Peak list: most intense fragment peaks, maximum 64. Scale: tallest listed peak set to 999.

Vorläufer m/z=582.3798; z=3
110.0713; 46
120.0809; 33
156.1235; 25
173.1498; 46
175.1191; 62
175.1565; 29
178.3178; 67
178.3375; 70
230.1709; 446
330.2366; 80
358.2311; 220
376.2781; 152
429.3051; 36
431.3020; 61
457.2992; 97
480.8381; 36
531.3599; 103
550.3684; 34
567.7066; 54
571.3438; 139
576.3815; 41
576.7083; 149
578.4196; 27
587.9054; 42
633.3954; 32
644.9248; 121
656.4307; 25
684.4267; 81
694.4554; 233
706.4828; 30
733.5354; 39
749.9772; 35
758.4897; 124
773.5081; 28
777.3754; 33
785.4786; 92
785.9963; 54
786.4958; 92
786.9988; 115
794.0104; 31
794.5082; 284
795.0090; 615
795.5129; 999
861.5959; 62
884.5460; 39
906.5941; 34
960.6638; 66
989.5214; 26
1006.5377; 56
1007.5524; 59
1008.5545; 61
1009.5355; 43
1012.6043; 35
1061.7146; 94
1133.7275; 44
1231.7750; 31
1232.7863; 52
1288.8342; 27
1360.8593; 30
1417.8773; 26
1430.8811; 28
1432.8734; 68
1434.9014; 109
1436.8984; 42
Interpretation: (tmt)-QVNITVQK(tmt)K(tmt), high
Formula: C70[13C]12H144N17[15N]3O20
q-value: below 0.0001
Measured neutral mass: 1744.118 Da
Peak identities:
110.0713; 46 [unassigned]
120.0809; 33 [unassigned]
156.1235; 25 [unassigned]
173.1498; 46 [unassigned]
175.1191; 62 [unassigned]
175.1565; 29 [unassigned]
178.3178; 67 [unassigned]
178.3375; 70 [unassigned]
230.1709; 446 [tag ion]
330.2366; 80 [a(1)]
358.2311; 220 [b(1)]
376.2781; 152 [y(1)]
429.3051; 36 [a(2)]
431.3020; 61 [y(3)(2+)]
457.2992; 97 [b(2)]
480.8381; 36 [y(4)(2+)]
531.3599; 103 [y(5)(2+)]
550.3684; 34 [unassigned]
567.7066; 54 [unassigned]
571.3438; 139 [b(3)]
576.3815; 41 [prec-H2O(3+)]
576.7083; 149 [prec-NH3(3+)]
578.4196; 27 [unassigned]
587.9054; 42 [y(6)(2+)]
633.3954; 32 [unassigned]
644.9248; 121 [y(7)(2+)]
656.4307; 25 [a(4)]
684.4267; 81 [b(4)]
694.4554; 233 [y(8)(2+)]
706.4828; 30 [unassigned]
733.5354; 39 [y(2)]
749.9772; 35 [unassigned]
758.4897; 124 [unassigned]
773.5081; 28 [unassigned]
777.3754; 33 [unassigned]
785.4786; 92 [b(5)]
785.9963; 54 [unassigned]
786.4958; 92 [unassigned]
786.9988; 115 [unassigned]
794.0104; 31 [unassigned]
794.5082; 284 [unassigned]
795.0090; 615 [unassigned]
795.5129; 999 [unassigned]
861.5959; 62 [y(3)]
884.5460; 39 [b(6)]
906.5941; 34 [unassigned]
960.6638; 66 [y(4)]
989.5214; 26 [unassigned]
1006.5377; 56 [unassigned]
1007.5524; 59 [unassigned]
1008.5545; 61 [unassigned]
1009.5355; 43 [unassigned]
1012.6043; 35 [b(7)]
1061.7146; 94 [y(5)]
1133.7275; 44 [unassigned]
1231.7750; 31 [unassigned]
1232.7863; 52 [unassigned]
1288.8342; 27 [y(7)]
1360.8593; 30 [unassigned]
1417.8773; 26 [unassigned]
1430.8811; 28 [unassigned]
1432.8734; 68 [unassigned]
1434.9014; 109 [unassigned]
1436.8984; 42 [unassigned]

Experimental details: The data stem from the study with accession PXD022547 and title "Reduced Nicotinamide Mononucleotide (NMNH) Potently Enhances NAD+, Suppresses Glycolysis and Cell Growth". Sampled organism(s): Homo sapiens. Sample conditions: material: cultured cells. Protease used: trypsin. Instrument: Orbitrap Fusion Lumos; fragmentation: HCD.